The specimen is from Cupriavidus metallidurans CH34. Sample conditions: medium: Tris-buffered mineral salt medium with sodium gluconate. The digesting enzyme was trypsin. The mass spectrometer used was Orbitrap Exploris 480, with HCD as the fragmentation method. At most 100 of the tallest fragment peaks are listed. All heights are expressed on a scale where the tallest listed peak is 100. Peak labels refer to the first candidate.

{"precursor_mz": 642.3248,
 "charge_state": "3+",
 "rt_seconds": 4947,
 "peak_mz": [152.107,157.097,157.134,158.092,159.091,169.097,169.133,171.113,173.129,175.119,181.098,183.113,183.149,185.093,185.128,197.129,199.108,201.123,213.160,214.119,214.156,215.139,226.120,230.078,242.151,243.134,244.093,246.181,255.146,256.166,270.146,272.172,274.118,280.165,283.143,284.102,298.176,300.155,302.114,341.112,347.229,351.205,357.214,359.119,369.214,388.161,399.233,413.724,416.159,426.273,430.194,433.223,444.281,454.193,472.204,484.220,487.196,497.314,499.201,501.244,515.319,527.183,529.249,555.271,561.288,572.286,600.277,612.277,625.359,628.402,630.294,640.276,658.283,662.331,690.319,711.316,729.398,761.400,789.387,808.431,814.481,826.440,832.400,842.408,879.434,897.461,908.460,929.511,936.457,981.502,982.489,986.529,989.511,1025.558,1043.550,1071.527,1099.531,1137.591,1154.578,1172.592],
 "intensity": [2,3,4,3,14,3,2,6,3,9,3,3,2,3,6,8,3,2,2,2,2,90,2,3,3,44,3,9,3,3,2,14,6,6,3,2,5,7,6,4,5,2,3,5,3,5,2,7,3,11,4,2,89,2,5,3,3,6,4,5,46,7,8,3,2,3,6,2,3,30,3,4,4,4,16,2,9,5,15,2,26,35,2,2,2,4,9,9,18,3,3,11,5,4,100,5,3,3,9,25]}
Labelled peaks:
| m/z | ion |
|---|---|
| 158.092 | y1-NH3 |
| 175.119 | y1 |
| 255.146 | y2-NH3 |
| 272.172 | y2 |
| 413.724 | y7++ |
| 433.223 | b3 |
| 690.319 | b5 |
| 729.398 | y6 |
| 789.387 | b6 |
| 808.431 | y7-H2O |
| 826.440 | y7 |
| 908.460 | a7 |
| 936.457 | b7 |
| 989.511 | y8 |
| 1071.527 | a8 |
| 1099.531 | b8 |
Ranking:
1) RFEQEVFYPSLQEPR (99%)
Modifications: none | Matched intensity: 17% | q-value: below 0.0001 | Protein: Transcriptional regulator, TetR/AcrR-family (Rmet_0384, Q1LRF6) | Location: 80-94 | Protein's organism: Cupriavidus metallidurans | Neutral mass: 1923.953 Da | Residues whose order the peaks leave open: R1-E3, Q4-E5, S10-E13